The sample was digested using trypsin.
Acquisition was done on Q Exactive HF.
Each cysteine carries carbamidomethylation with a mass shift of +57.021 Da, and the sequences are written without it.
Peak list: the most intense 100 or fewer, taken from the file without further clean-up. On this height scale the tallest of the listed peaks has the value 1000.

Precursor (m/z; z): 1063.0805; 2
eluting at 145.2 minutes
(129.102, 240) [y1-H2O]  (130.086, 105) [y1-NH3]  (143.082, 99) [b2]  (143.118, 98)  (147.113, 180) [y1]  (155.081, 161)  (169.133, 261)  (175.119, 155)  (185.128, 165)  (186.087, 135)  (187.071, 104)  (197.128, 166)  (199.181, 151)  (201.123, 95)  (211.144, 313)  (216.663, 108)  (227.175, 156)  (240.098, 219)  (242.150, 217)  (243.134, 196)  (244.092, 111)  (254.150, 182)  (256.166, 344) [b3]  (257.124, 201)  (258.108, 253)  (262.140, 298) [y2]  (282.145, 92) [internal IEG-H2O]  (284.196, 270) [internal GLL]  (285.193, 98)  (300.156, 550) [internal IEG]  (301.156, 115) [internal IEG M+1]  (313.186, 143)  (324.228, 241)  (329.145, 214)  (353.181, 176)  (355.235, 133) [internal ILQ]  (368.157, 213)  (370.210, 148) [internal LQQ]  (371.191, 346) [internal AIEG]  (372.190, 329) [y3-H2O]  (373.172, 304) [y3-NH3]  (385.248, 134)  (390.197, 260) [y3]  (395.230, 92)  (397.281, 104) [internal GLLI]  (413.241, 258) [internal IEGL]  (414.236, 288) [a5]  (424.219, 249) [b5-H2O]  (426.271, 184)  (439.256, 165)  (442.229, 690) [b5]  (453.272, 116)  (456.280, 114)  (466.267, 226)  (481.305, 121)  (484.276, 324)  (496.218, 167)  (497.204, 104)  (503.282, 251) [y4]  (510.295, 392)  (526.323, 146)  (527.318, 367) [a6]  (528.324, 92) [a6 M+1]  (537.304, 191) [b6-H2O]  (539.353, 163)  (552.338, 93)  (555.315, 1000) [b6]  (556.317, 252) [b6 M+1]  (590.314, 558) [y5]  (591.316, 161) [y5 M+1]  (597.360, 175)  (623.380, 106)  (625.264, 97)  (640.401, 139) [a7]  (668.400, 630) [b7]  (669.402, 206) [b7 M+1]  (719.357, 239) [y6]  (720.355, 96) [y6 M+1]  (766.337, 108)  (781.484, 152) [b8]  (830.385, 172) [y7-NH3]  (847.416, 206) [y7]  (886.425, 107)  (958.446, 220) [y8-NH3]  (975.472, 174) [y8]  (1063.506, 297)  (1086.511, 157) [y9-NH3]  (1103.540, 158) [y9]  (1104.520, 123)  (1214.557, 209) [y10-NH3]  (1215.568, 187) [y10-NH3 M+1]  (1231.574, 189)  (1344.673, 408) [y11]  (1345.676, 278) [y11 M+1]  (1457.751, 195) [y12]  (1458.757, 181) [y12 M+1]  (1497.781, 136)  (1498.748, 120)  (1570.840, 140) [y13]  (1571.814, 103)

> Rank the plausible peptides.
{"AAIEGLLILQQQQESLQDK": "firm"}

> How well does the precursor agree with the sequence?
Since the calculated m/z is 1063.0786, the error works out to +1.8 ppm.